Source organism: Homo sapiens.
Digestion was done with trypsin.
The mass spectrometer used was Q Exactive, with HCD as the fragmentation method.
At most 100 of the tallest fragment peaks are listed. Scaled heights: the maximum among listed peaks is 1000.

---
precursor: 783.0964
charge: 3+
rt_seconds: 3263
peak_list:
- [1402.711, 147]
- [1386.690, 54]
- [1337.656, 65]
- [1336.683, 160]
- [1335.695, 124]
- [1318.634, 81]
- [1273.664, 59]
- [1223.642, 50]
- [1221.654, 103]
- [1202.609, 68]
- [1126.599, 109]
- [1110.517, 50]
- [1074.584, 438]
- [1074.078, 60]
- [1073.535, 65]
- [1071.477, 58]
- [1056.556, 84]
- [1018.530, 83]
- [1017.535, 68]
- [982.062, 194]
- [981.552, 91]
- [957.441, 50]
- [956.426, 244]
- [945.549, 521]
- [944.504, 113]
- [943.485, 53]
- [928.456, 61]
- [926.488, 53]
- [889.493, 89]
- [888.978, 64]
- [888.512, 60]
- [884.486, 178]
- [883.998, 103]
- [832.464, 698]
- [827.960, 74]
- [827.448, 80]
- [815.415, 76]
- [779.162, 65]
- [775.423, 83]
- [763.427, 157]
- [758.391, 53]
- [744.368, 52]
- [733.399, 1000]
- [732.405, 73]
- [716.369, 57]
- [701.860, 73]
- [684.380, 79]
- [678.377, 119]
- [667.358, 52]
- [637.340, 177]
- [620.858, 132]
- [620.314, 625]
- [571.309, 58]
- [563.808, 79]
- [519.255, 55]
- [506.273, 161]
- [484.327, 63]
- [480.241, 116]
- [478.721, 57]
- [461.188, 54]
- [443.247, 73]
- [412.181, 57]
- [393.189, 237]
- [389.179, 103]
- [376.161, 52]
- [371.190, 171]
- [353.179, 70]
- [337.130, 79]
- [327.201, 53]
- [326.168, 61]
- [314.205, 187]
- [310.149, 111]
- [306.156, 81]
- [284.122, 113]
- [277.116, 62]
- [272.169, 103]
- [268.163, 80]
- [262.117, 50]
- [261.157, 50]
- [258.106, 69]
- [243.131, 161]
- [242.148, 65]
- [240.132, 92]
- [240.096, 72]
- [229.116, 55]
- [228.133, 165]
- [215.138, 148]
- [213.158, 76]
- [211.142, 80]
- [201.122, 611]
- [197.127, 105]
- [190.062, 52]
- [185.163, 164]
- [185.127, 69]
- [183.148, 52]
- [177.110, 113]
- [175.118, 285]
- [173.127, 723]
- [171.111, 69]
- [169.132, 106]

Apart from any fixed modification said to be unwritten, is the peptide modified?
No, nothing to report.

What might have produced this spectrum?
SILEQLAEKNFELVINLSMR, very strong

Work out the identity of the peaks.
ion	m/z
y_6	733.399
a_2	173.127
y_7	832.464
y_5	620.314
b_2	201.122
y_8	945.549
y_9	1074.584
y_1	175.118
y_3	393.189
b_3	314.205
b_11(2+)	637.340
internal-LEQ	371.190
internal-IN	228.133
internal-LV-CO	185.163
y_4	506.273
internal-LE	243.131
internal-LE-CO	215.138
b_12	1402.711
y_11	1335.695
y_16-NH3(2+)	944.504
b_10	1126.599
y_10	1221.654
y_2	306.156
b_10(2+)	563.808
b_6	684.380
internal-LV	213.158
b_4	443.247
y_12(2+)	732.405
b_12(2+)	701.860
internal-EQ-H2O	240.096
internal-LEQ-H2O	353.179
internal-LA	185.127
internal-EQ	258.106
y_17(2+)	1017.535
internal-QL	242.148
y_15(2+)	888.978
internal-FE	277.116
y_18(2+)	1074.078
b_11	1273.664
b_5	571.309
y_6-NH3	716.369
internal-EKNF	519.255
internal-VIN	327.201
b_13(2+)	758.391
b_6-NH3	667.358
y_3-NH3	376.161
internal-NF	262.117